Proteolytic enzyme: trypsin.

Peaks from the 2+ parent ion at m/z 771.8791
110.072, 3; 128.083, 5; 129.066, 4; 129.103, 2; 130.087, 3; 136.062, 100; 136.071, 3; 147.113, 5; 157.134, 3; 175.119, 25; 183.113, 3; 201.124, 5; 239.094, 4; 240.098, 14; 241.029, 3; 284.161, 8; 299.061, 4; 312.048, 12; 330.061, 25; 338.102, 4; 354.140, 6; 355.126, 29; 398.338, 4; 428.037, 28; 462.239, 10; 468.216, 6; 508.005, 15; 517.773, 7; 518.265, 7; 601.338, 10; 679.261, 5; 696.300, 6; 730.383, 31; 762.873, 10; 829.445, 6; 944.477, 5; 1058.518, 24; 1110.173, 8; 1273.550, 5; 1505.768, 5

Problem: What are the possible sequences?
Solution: QQDLNDVEQANLR (99%)

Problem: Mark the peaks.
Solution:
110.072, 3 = ?; 128.083, 5 = ?; 129.066, 4 = ?; 129.103, 2 = ?; 130.087, 3 = ?; 136.062, 100 = ?; 136.071, 3 = ?; 147.113, 5 = ?; 157.134, 3 = ?; 175.119, 25 = y1; 183.113, 3 = ?; 201.124, 5 = ?; 239.094, 4 = ?; 240.098, 14 = b2-NH3; 241.029, 3 = ?; 284.161, 8 = ?; 299.061, 4 = ?; 312.048, 12 = ?; 330.061, 25 = ?; 338.102, 4 = ?; 354.140, 6 = b3-H2O; 355.126, 29 = b3-NH3; 398.338, 4 = ?; 428.037, 28 = ?; 462.239, 10 = ?; 468.216, 6 = ?; 508.005, 15 = ?; 517.773, 7 = ?; 518.265, 7 = ?; 601.338, 10 = y5; 679.261, 5 = ?; 696.300, 6 = b6-H2O; 730.383, 31 = y6; 762.873, 10 = precursor-H2O++; 829.445, 6 = y7; 944.477, 5 = y8; 1058.518, 24 = y9; 1110.173, 8 = ?; 1273.550, 5 = ?; 1505.768, 5 = ?